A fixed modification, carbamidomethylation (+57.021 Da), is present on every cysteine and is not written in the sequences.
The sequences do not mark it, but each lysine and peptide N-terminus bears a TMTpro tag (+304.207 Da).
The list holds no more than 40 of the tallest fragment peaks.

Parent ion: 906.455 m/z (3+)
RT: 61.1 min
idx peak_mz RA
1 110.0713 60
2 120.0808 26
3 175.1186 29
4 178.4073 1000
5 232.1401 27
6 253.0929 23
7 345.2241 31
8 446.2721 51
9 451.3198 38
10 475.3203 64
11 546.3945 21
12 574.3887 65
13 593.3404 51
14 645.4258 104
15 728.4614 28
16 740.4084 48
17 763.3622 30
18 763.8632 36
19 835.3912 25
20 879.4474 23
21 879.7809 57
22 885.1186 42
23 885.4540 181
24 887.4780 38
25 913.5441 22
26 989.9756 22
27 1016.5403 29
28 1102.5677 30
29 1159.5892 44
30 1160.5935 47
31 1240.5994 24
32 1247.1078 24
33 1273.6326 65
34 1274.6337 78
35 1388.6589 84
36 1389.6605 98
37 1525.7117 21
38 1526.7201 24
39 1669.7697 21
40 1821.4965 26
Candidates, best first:
#1 GLVAM[+15.9949]ANAGSHDNGSQFFFTLGR (99%)
Modified residues: oxidation on M5
Calculated monoisotopic mass: 2716.3352 Da
Explained intensity: 48%
Backbone bonds with an ion: 16 of 22
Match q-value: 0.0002
Protein's organism: Homo sapiens
Marked peaks: 110.0713 (H immonium) | 120.0808 (F immonium) | 175.1186 (y1) | 232.1401 (y2) | 345.2241 (y3) | 446.2721 (y4) | 475.3203 (b2) | 546.3945 (a3) | 574.3887 (b3) | 593.3404 (y5) | 645.4258 (b4) | 728.4614 (b5-64) | 740.4084 (y6) | 763.3622 (y13^2) | 763.8632 (y13^2 isotope) | 835.3912 (y15^2) | 885.1186 (precursor-64^3) | 887.4780 (y7) | 913.5441 (b7-64) | 1102.5677 (y9) | 1159.5892 (y10) | 1160.5935 (y10 isotope) | 1273.6326 (y11) | 1274.6337 (y11 isotope) | 1388.6589 (y12) | 1389.6605 (y12 isotope) | 1525.7117 (y13) | 1526.7201 (y13 isotope) | 1669.7697 (y15)

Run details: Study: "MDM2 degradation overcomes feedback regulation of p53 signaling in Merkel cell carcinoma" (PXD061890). The sample material stems from Homo sapiens. Digestion protease: trypsin. MS2 spectra: HCD, acquired on Orbitrap Fusion Lumos.